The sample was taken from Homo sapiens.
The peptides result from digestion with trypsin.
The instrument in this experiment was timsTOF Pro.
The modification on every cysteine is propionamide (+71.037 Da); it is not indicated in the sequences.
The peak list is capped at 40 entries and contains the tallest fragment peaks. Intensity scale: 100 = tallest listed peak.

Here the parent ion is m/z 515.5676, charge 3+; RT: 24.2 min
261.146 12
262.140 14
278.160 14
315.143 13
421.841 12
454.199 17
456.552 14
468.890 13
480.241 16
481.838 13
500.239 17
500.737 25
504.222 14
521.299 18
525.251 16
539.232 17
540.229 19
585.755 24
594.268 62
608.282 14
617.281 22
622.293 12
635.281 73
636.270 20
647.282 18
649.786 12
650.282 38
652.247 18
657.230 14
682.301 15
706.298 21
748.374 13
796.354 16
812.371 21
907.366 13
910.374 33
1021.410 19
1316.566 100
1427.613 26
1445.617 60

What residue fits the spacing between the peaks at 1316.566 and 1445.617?
The spacing of 129.051 matches glutamate (E), whose residue mass is 129.043.

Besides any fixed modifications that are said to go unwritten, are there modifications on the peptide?
None.

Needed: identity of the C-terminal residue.
Lysine (K)

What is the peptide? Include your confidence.
VEEGMNHINQDMK, probability 99%

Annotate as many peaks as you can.
y11 1316.566; y5 635.281; y10^2 594.268; y12 1445.617; y11-NH3^2 650.282; y12-H2O 1427.613; y10-NH3^2 585.755; y8^2 500.239; y6 748.374; y11-H2O^2 649.786

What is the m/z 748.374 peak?
The ion y6 gives the peak at m/z 748.374; it corresponds to the last 6 residues (INQDMK), charge 1+.

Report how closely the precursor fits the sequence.
Theory gives m/z 515.5659; the error is then +3.3 ppm.

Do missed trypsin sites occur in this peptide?
Count: 0.

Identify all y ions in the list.
y5, y6, y8, y10, y11 and y12.